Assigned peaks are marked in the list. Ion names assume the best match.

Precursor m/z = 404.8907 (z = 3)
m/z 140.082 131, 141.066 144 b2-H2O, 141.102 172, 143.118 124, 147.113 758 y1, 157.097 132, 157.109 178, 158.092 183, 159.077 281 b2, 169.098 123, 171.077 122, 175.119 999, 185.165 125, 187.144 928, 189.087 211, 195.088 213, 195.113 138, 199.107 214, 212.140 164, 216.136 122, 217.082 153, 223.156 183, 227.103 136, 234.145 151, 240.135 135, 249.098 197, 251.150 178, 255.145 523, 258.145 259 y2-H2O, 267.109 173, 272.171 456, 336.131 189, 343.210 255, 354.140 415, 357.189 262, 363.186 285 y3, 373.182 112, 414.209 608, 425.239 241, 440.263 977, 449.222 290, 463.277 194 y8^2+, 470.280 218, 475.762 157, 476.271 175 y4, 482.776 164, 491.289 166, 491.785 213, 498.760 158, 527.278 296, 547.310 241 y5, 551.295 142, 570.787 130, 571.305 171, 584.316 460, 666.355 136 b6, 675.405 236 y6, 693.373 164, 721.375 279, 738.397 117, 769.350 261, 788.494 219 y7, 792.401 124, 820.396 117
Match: ASEHLKALSEK (0.99)
Mods: none; Chemical formula: C52H89N15O18; Precursor mass error: -0.6 ppm; Explained intensity: 18%; Bonds covered: 8 of 10; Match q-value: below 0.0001; Taxon: Equus caballus

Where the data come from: Derived from Equus caballus. enzyme=trypsin. Fragmentation | HCD.